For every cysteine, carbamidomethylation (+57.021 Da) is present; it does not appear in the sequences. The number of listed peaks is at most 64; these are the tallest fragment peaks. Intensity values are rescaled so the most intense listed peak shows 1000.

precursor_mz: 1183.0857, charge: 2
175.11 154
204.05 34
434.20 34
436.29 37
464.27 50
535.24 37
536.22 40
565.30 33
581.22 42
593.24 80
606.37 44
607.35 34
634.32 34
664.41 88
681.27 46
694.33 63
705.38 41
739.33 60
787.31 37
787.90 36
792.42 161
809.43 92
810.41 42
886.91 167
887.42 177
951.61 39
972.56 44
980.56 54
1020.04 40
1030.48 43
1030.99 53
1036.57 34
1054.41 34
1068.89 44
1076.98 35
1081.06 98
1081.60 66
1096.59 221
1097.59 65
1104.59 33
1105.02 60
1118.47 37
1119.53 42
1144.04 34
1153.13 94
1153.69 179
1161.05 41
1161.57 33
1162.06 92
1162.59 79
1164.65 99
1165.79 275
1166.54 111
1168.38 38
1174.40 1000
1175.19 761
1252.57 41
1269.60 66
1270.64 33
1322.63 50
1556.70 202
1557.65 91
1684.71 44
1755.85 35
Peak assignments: 175.11 y1 +R; 434.20 y3 +QM; 634.32 y5 +SL; 705.38 y6 +A; 1096.59 y9 +PYM; 787.31 y13(2+); 887.42 y15(2+) +AQ; 951.61 y16(2+) +E; 1020.04 y17(2+) +H; 1076.98 y19(2+) +GG; 464.27 b5; 593.24 b6 +E; 664.41 b7 +A; 792.42 b8 +Q; 1269.60 b12; 1322.63 y11-17; 1556.70 y13-17; 1684.71 y14-17; 1755.85 y15-17; 436.29 a5; 565.30 a6; 1174.40 prec-18(2+); 1097.59 y9 13C; 1270.64 b12 13C; 1557.65 y13-17 13C
Sequence: IVGGHEAQPHSRPYMASLQMR
Confidence: secure, 99%
Calculated mass: 2364.1579 Da
Precursor mass error: -0.5 ppm
Bonds covered: 11 of 20
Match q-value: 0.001
Source protein: Myeloblastin (PRTN3, P24158)
Protein positions: 28-48
Neutral mass: 2364.157 Da
Specificity: one end was not made by the enzyme
Residues whose order the peaks leave open: I1-V2, P9-R12, P13-M15, S17-L18, Q19-M20

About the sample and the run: The sample was obtained from Homo sapiens. Pilot clinical proteomics study testing whether proteins measured in residual ThinPrep cervical cytology samples (notably MCM3 and EVPL) can discriminate women with no lesion (NILM), ASC-US and low-grade lesion or worse (≥LSIL). These runs are the label-free DDA shotgun analyses of individual patient ThinPrep samples, measured in monthly batches on two Orbitrap instruments; targeted PRM was used for quantification. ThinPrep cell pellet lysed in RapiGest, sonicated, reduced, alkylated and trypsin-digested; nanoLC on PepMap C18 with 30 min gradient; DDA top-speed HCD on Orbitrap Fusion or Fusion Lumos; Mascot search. Recorded for this sample: material: cervical cytology cells (ThinPrep liquid-based sample); method: Orbitrap Fusion Lumos, DDA. Enzymatic digestion was performed using trypsin. Fragment m/z values are accurate only to about 0.5.